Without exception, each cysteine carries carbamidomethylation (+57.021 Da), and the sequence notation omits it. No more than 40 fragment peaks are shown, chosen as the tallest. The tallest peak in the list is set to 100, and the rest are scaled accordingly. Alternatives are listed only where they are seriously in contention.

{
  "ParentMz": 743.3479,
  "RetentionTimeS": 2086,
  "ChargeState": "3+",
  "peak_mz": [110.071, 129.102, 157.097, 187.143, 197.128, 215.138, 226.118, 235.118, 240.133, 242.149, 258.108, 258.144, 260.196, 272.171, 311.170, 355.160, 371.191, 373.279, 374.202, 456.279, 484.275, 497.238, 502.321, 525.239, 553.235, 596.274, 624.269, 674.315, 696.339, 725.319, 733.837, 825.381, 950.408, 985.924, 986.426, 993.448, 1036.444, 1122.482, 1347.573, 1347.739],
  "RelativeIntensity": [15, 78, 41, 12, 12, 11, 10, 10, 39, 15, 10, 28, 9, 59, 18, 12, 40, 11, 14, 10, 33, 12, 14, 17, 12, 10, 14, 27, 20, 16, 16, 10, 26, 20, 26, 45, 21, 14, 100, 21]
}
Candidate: [+43.0058]-LTASEQAHPQEPAESAHEPR (90%)
Monoisotopic mass: 2227.0254 Da
Precursor mass error: -1.6 ppm
Protein match: A-kinase anchor protein 12 (AKAP12, Q02952)
Position in protein: 350-369
Organism: Homo sapiens
Assigned peaks:
110.071 → immonium H
129.102 → a1
157.097 → b1
240.133 → b2-H2O
258.144 → b2
272.171 → y2
311.170 → b3-H2O
355.160 → int PQE
497.238 → y9²⁺
674.315 → y12²⁺
696.339 → y6
733.837 → y13-H2O²⁺
825.381 → y7

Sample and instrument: Biological source: Homo sapiens. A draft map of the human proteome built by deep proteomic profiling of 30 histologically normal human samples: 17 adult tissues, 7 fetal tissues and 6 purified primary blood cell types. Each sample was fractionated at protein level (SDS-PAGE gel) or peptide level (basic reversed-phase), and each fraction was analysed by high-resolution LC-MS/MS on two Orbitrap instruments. Sample conditions: clinical group: histologically normal; time: adult; material: ovary; extract: basic reversed-phase peptide fractionation; method: basic reversed-phase fractionation, LTQ Orbitrap Elite; fraction: 13. Cleavage enzyme: trypsin. Fragmentation mode: HCD.